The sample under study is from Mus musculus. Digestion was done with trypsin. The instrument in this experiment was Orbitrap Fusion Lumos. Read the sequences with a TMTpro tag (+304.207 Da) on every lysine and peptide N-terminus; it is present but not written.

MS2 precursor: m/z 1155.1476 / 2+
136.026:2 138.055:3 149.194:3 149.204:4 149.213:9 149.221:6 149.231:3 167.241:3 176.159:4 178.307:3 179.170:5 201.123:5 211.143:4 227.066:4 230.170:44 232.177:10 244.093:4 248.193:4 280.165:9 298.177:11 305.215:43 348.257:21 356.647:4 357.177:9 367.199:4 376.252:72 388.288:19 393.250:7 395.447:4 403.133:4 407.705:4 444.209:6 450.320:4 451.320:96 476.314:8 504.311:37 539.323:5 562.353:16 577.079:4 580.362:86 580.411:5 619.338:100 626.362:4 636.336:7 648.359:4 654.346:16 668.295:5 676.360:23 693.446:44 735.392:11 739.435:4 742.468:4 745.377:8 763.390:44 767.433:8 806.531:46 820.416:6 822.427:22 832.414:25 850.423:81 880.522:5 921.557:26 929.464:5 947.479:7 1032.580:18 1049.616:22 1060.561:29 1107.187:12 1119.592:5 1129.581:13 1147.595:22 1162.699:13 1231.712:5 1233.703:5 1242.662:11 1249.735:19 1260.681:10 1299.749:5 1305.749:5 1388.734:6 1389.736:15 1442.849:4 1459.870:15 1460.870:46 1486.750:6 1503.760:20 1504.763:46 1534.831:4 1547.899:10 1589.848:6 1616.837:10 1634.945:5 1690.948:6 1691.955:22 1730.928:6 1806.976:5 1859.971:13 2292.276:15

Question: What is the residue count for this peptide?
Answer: Length: 16 residues.

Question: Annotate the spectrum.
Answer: 451.320: y1, 580.362: y2, 693.446: y3, 806.531: y4, 921.557: y5, 1049.616: y6, 1162.699: y7, 1249.735: y8, 1459.870: y10, 1690.948: y13, 376.252: b1, 504.311: b2, 619.338: b3, 676.360: b4, 763.390: b5, 850.423: b6, 947.479: b7, 1060.561: b8, 1147.595: b9, 1260.681: b10, 1388.734: b11, 1503.760: b12, 1616.837: b13, 562.353: y2-H2O, 1231.712: y8-H2O, 1442.849: y10-NH3, 745.377: b5-H2O, 832.414: b6-H2O, 929.464: b7-H2O, 1129.581: b9-H2O, 1242.662: b10-H2O, 348.257: a1, 476.314: a2, 735.392: a5, 822.427: a6, 1119.592: a9, 201.123: int(LS), 211.143: int(PL), 244.093: int(QD), 280.165: int(SPL-H2O), 298.177: int(SPL), 357.177: int(LQD), 444.209: int(SLQD), 539.323: int(PLSLQ), 654.346: int(PLSLQD), 305.215: intact tag

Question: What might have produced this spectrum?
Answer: AQDGSSPLSLQDLIEK
Confidence in the match: near certain, 99%

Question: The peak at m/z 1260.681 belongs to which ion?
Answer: At m/z 1260.681 the ion is b10, which denotes the first 10 residues (AQDGSSPLSL), charge 1+.